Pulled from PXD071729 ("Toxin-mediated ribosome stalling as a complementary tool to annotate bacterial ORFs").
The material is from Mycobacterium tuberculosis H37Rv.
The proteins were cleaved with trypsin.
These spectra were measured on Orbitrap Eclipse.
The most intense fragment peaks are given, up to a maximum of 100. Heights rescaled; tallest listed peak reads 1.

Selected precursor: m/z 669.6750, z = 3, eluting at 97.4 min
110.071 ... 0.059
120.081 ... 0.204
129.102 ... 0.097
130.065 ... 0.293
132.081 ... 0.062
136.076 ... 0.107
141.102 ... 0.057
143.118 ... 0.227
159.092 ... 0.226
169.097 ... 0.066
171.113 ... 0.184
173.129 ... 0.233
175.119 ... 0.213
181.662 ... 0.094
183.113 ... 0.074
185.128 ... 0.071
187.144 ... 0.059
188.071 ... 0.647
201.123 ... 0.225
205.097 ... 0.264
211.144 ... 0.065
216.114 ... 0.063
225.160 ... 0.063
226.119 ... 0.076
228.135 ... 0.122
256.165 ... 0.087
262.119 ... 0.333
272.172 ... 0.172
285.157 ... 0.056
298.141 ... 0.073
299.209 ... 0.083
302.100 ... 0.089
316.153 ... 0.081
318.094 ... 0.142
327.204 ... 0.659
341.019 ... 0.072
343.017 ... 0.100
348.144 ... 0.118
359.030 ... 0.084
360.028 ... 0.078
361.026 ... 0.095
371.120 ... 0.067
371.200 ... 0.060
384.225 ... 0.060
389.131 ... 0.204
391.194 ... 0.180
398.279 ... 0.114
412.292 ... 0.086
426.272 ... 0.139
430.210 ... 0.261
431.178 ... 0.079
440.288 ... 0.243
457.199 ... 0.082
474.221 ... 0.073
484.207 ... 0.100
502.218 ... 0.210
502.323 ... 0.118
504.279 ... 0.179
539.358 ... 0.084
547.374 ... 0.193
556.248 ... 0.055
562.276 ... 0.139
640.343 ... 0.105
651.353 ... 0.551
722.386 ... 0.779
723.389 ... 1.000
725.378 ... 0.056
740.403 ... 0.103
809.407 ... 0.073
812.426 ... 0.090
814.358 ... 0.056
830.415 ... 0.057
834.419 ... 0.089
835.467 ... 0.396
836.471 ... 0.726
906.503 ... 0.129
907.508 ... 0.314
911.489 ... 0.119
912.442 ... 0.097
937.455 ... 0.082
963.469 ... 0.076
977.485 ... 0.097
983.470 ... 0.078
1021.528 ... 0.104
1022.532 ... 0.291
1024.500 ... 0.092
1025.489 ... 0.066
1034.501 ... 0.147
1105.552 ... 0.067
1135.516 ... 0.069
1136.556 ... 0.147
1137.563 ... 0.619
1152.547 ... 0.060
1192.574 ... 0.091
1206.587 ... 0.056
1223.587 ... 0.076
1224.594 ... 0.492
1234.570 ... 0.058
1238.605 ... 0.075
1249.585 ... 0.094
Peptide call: AVVGVQSGAGFAEGHPLPAGW [98%]
Modified residues: none
Mass error: +1.1 ppm
Matched intensity: 20%
Cleavages seen: 11 of 20
Source protein: GMP reductase (guaB1, P9WKI3)
Position in protein: 459-479
Organism: Mycobacterium tuberculosis
Measured neutral mass: 2006.003 Da
Ions assigned: 110.07 -> H immonium, 120.08 -> F immonium, 143.12 -> a2, 159.09 -> W immonium, 171.11 -> b2, 205.10 -> y1, 262.12 -> y2, 299.21 -> a4, 327.20 -> b4, 398.28 -> a5, 426.27 -> b5, 430.21 -> y4, 640.34 -> y6, 834.42 -> y8, 963.47 -> y9, 1034.50 -> y10, 1238.61 -> y12
Likely co-fragmented peptide: LSDDALAFLSER [z=2] - 175.12 -> y1, 201.12 -> b2, 316.15 -> b3, 391.19 -> y3, 431.18 -> b4, 502.22 -> b5, 504.28 -> y4, 722.39 -> y6, 835.47 -> y7, 906.50 -> y8, 1021.53 -> y9, 1136.56 -> y10, 1223.59 -> y11